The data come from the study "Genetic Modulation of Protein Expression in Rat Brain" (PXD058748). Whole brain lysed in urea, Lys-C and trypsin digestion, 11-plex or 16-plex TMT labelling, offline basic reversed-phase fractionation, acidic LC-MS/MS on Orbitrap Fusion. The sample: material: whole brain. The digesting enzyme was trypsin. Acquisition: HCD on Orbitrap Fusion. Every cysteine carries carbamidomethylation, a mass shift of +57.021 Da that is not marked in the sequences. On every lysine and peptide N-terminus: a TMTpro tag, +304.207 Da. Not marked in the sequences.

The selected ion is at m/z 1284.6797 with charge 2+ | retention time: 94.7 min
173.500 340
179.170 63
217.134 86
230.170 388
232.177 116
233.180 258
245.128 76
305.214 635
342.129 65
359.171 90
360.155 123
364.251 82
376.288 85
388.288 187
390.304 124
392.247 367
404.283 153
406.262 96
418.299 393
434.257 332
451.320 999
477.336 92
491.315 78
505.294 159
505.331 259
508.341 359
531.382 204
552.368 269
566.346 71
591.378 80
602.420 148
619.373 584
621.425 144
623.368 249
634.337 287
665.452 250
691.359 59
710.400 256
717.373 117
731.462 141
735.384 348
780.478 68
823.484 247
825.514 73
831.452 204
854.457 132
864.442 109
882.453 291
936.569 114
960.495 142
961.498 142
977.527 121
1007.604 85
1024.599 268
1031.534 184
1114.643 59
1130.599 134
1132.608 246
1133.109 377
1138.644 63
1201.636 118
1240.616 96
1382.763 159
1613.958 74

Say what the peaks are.
y1 +K = 451.320 | y2 +G = 508.341 | y3 +L = 621.425 | y5 +GF = 825.514 | y8 +STT = 1114.643 | b1 +L = 418.299 | b2 +L = 531.382 | b3 +A = 602.420 | b4 +E = 731.462 | b6 +MD = 977.527 | y2-NH3 = 491.315 | a1 = 390.304 | whole tag = 305.214

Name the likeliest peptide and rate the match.
LLAEMDSQFDSTTGFLGK
Probability: 99%

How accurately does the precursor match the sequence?
The calculated value is m/z 1284.6792, and the resulting error is +0.4 ppm.

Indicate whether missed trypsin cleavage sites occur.
No missed sites.

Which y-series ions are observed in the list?
y1, y2, y3, y5 and y8.